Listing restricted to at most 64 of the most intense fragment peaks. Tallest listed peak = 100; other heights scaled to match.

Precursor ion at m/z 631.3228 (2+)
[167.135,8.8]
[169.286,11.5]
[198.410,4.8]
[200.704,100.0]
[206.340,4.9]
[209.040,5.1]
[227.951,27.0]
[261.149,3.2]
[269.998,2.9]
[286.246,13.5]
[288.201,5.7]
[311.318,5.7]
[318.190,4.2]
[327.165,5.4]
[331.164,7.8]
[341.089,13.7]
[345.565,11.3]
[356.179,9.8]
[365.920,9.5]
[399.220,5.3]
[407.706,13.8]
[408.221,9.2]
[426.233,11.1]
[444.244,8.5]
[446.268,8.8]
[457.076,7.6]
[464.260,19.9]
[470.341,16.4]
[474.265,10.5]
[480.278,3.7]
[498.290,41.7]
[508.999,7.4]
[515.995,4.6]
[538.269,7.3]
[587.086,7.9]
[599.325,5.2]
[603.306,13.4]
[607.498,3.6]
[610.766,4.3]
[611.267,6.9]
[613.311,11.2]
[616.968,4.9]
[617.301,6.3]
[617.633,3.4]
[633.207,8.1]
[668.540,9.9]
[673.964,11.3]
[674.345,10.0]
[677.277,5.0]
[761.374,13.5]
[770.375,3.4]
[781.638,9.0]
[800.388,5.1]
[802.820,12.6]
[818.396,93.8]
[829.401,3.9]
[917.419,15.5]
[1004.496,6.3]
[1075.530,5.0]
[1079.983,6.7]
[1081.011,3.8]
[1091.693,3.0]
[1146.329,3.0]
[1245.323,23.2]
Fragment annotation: {"288.201": "y2 +IR", "474.265": "y4 +GE", "603.306": "y5 +E", "674.345": "y6 +A", "761.374": "y7 +S", "818.396": "y8 +G", "1004.496": "y10 +SV", "1075.530": "y11 +A", "538.269": "y11^2", "444.244": "b5", "800.388": "y8-18", "327.165": "b4-18", "426.233": "b5-18"}
Sequences that fit:
  VSASVGSAEGEIR (confident, 99%)
Formula: C51H88N16O21 | Error: +0.0 ppm | Backbone bonds with an ion: 8 of 12 | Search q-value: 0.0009 | Taxon: Bombyx mori | Measured neutral mass: 1260.631 Da | Residues whose order the peaks leave open: V1-S2, S4-V5, G10-E11, I12-R13

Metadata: Source organism: Bombyx mori. The protease used was trypsin. MS used: LTQ Orbitrap.